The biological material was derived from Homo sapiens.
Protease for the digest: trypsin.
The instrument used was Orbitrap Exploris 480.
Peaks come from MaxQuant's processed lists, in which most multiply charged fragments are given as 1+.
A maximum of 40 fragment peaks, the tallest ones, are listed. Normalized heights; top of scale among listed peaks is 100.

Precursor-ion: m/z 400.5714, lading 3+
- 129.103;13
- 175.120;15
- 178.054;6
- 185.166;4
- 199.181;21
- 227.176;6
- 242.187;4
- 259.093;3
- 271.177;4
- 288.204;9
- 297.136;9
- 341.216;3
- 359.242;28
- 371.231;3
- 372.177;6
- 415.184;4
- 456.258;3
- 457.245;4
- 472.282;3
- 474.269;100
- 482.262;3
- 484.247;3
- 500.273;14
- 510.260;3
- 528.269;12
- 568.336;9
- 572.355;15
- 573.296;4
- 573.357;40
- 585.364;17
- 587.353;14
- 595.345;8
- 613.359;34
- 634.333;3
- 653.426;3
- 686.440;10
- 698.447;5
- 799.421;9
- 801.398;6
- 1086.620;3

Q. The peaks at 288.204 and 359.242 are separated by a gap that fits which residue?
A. gap=71.038; residue=alanine (A); residue mass=71.037

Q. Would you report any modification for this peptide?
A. No reportable modification.

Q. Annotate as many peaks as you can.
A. 175.120: y1 +R, 288.204: y2 +I, 359.242: y3 +A, 474.269: y4 +D, 587.353: y5 +I, 1086.620: y9, 242.187: b2 +LK, 371.231: b3 +E, 500.273: b4 +E, 613.359: b5 +L, 271.177: y2-NH3, 456.258: y4-H2O, 457.245: y4-NH3, 482.262: b4-H2O, 595.345: b5-H2O, 472.282: a4, 585.364: a5, 199.181: internal LI-CO, 227.176: internal LI, 259.093: internal EE, 372.177: internal EEL

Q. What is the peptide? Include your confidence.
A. LKEELIDAIR - 99%

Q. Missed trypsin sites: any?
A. 1 left uncut: after K2.

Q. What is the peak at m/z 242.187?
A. At m/z 242.187 the ion is b2, which denotes the first 2 residues (LK), charge 1+.